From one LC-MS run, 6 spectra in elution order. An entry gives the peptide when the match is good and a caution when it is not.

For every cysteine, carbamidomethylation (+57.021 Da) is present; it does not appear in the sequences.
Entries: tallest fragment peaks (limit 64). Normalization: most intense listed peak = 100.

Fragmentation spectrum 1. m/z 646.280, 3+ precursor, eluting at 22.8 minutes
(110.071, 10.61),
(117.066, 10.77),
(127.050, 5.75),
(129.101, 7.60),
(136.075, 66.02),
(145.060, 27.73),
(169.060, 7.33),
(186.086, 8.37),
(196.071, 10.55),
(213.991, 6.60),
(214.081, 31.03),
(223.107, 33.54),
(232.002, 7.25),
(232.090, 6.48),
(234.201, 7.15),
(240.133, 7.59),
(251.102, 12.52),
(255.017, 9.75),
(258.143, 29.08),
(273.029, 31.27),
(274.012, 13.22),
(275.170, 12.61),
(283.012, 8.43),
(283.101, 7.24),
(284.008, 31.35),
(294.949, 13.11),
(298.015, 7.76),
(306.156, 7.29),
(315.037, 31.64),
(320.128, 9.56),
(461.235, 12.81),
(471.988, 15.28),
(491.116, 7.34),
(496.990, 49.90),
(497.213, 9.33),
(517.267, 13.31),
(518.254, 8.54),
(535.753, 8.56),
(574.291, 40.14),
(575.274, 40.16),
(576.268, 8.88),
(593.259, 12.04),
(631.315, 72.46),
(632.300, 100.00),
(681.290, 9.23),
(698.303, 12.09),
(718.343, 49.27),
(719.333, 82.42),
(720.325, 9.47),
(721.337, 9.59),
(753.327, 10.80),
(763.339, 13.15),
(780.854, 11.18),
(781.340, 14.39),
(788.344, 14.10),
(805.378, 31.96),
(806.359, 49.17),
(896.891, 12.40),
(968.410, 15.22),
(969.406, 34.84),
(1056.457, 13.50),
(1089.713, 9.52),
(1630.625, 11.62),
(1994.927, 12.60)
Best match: GSSGSPAHAESYSSGGGGQ(deam)QK
Confidence: 95%
Other possibilities: none
What each peak is:
275.170 y(2)
461.235 y(4)
518.254 y(5)
575.274 y(6)
632.300 y(7)
719.333 y(8)
806.359 y(9)
969.406 y(10)
1056.457 y(11)
593.259 y(12)++
781.340 y(16)++
896.891 y(19)++
145.060 b(2)
232.090 b(3)
681.290 b(8)
968.410 b(11)
129.101 y(1)-H2O
258.143 y(2)-NH3
788.344 y(9)-H2O
127.050 b(2)-H2O
214.081 b(3)-H2O
117.066 a(2)
223.107 internal SY-CO
251.102 internal SY
306.156 internal PAH
110.071 imm H
136.075 imm Y

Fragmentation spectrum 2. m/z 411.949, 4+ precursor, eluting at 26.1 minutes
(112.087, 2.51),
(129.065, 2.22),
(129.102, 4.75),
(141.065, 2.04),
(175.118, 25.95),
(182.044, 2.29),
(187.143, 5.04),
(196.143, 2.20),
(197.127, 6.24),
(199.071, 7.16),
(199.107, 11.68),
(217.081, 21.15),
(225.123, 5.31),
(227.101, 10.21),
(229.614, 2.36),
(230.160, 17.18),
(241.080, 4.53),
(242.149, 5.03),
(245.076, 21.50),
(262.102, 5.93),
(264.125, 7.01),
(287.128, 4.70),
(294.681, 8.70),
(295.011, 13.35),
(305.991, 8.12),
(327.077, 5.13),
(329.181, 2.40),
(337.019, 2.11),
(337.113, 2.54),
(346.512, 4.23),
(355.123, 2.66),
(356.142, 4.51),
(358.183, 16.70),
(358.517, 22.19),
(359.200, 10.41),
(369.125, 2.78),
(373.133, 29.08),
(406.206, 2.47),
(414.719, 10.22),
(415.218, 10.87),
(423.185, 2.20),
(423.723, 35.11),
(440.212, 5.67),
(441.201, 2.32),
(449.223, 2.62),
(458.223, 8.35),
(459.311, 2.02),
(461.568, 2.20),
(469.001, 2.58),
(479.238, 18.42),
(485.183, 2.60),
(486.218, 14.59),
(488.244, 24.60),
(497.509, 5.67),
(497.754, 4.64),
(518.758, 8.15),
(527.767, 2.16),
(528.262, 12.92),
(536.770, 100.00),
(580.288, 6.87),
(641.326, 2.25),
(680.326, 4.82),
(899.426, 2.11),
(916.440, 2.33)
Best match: DEQLSPEEEEKRR
Confidence: 99%
Other possibilities: none
What each peak is:
175.118 y(1)
459.311 y(3)
230.160 y(3)++
294.681 y(4)++
359.200 y(5)++
423.723 y(6)++
488.244 y(7)++
536.770 y(8)++
358.183 y(8)+++
580.288 y(9)++
245.076 b(2)
373.133 b(3)
486.218 b(4)
414.719 y(6)-H2O++
479.238 y(7)-H2O++
527.767 y(8)-H2O++
528.262 y(8)-NH3++
355.123 b(3)-H2O
217.081 a(2)
458.223 a(4)
199.107 internal PE-CO
227.101 internal PE
242.149 internal QL
329.181 internal QLS
356.142 internal PEE
485.183 internal PEEE
112.087 imm R-NH3
358.517 y(8)+++ isotope
415.218 y(6)-H2O++ isotope

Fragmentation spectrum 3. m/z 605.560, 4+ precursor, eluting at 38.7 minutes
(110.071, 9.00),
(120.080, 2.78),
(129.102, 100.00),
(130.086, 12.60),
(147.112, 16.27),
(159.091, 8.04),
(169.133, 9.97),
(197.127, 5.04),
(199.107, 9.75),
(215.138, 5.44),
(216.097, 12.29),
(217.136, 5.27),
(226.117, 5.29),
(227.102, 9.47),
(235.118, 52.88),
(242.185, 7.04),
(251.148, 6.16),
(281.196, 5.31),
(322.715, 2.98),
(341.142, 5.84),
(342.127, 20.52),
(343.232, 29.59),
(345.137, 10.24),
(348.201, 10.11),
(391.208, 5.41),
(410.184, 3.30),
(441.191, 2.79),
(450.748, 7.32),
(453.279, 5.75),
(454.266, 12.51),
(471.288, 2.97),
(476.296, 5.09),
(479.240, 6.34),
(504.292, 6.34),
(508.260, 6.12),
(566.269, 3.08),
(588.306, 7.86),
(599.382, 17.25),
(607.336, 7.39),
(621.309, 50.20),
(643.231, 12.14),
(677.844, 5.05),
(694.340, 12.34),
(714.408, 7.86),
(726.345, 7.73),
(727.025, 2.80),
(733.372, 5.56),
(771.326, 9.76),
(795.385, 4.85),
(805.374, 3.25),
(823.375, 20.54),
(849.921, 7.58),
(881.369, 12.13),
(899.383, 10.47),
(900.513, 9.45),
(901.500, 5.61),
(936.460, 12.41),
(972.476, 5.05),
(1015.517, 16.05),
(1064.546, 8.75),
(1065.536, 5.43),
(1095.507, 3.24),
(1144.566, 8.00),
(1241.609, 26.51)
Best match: IKPHLMSQ(deam)ELPEDWDKQPVK
Confidence: 90%
Other possibilities: IKPHLMSQELPEDWDKQPVK with an M+1 precursor (10%)
What each peak is for the leading candidate:
147.112 y(1)
343.232 y(3)
471.288 y(4)
599.382 y(5)
714.408 y(6)
450.748 y(7)++
1015.517 y(8)
508.260 y(8)++
1144.566 y(9)
1241.609 y(10)
621.309 y(10)++
677.844 y(11)++
972.476 y(16)++
694.340 y(17)+++
242.185 b(2)
476.296 b(4)
1065.536 b(9)
129.102 y(1)-H2O
130.086 y(1)-NH3
453.279 y(4)-H2O
454.266 y(4)-NH3
733.372 y(12)-H2O++
342.127 internal PED
348.201 internal PHL
479.240 internal PHLM
566.269 internal PHLMS
643.231 internal PEDWD
771.326 internal PEDWDK
110.071 imm H
159.091 imm W

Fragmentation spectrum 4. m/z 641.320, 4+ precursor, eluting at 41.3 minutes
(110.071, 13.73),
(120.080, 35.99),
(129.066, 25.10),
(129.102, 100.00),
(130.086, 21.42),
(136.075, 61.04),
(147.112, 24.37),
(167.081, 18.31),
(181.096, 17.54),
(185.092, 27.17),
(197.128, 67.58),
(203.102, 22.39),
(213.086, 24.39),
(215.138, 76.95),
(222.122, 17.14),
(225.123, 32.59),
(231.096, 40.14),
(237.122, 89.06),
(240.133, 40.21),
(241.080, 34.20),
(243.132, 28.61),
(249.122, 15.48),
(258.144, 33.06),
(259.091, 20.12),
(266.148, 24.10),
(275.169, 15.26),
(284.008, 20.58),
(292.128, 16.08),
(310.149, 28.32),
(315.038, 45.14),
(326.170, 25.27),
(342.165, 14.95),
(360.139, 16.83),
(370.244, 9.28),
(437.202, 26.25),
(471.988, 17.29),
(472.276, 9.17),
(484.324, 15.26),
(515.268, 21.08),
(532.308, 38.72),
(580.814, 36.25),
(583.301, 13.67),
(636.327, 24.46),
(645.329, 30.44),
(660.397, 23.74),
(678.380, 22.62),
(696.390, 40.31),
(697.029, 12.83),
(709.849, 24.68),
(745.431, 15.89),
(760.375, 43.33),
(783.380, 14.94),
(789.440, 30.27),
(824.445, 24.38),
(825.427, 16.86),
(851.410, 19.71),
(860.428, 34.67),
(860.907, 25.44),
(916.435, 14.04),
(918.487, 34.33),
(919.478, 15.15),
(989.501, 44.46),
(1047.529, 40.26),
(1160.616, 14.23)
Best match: ELTEKLQAETEELEEEKSGLQK with an M+1 precursor
Confidence: 65%
Other possibilities: ELTEKLQ(deam)AETEELEEEKSGLQK (25%)
What each peak is for the leading candidate:
147.112 y(1)
275.169 y(2)
532.308 y(5)
660.397 y(6)
789.440 y(7)
918.487 y(8)
1047.529 y(9)
1160.616 y(10)
580.814 y(10)++
645.329 y(11)++
709.849 y(12)++
760.375 y(13)++
860.428 y(15)++
697.029 y(18)+++
243.132 b(2)
129.102 y(1)-H2O
130.086 y(1)-NH3
258.144 y(2)-NH3
370.244 y(3)-H2O
515.268 y(9)-H2O++
636.327 y(11)-H2O++
851.410 y(15)-H2O++
225.123 b(2)-H2O
326.170 b(3)-H2O
583.301 b(5)-H2O
696.390 b(6)-H2O
824.445 b(7)-H2O
825.427 b(7)-NH3
215.138 a(2)
203.102 internal TE-CO
213.086 internal TE-H2O
231.096 internal TE
241.080 internal EE-H2O
259.091 internal EE
360.139 internal ETE
472.276 internal LTEK

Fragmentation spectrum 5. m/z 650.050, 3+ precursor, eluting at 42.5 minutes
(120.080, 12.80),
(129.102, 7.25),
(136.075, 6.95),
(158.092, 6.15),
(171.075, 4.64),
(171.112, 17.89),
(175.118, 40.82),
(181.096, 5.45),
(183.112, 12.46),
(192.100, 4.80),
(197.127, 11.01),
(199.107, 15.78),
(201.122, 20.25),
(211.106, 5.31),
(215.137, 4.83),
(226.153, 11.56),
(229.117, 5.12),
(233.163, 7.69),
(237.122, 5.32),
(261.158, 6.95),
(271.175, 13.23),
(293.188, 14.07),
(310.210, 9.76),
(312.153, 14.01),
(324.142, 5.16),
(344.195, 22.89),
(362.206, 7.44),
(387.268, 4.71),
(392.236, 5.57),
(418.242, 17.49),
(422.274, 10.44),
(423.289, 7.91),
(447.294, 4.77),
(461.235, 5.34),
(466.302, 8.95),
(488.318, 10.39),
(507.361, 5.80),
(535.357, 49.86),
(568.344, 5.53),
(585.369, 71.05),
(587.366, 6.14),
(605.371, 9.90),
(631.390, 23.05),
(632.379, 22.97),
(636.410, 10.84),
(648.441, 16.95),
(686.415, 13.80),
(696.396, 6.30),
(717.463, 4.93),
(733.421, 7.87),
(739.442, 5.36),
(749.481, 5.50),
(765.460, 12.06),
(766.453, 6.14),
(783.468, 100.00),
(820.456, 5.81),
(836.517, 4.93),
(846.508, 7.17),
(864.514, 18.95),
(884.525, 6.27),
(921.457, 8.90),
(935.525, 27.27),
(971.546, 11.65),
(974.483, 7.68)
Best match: EVTPKPVLISTPTPTIVR
Confidence: 99%
Other possibilities: none
What each peak is:
175.118 y(1)
387.268 y(3)
488.318 y(4)
585.369 y(5)
293.188 y(5)++
686.415 y(6)
783.468 y(7)
392.236 y(7)++
971.546 y(9)
229.117 b(2)
864.514 b(8)
158.092 y(1)-NH3
568.344 y(5)-NH3
765.460 y(7)-H2O
211.106 b(2)-H2O
312.153 b(3)-H2O
733.421 b(7)-H2O
846.508 b(8)-H2O
201.122 a(2)
836.517 a(8)
171.112 internal TP-CO
181.096 internal TP-H2O
197.127 internal PV
199.107 internal TP
215.137 internal TI
226.153 internal PK
310.210 internal PVL
422.274 internal PKPV
535.357 internal PKPVL
648.441 internal PKPVLI

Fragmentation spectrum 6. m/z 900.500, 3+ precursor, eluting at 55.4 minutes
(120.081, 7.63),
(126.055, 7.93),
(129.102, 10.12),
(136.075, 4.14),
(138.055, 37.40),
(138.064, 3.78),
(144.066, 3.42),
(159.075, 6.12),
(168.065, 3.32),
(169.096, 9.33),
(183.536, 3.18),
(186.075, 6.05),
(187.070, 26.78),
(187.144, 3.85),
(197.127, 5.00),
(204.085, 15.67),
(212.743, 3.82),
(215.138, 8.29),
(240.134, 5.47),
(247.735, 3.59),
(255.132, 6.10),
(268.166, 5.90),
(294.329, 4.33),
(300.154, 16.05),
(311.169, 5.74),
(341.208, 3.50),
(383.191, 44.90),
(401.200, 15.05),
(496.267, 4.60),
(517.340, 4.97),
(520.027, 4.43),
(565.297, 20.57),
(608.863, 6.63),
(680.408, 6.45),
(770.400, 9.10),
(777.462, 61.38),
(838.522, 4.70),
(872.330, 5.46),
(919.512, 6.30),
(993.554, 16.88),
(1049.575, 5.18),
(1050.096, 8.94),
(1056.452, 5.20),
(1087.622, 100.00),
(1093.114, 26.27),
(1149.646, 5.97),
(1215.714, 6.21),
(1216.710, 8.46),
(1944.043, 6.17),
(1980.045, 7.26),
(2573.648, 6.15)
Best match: DALTLSLSEQ(deam)VAAALKPAAAPPPTPLR
Confidence: 85%
Other possibilities: DALTLSLSEQVAAALKPAAAPPPTPLR with an M+1 precursor (5%)
What each peak is for the leading candidate:
680.408 y(6)
777.462 y(7)
1087.622 y(11)
1215.714 y(12)
993.554 y(20)++
1050.096 y(21)++
187.070 b(2)
300.154 b(3)
401.200 b(4)
383.191 b(4)-H2O
496.267 b(5)-H2O
159.075 a(2)
169.096 internal PA
187.144 internal LT-CO
197.127 internal LT-H2O
215.138 internal LT
240.134 internal PAA
311.169 internal PAAA
1216.710 y(12) isotope

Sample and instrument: Organism of origin: Homo sapiens. Enzyme: trypsin. Fragment ions were generated by HCD.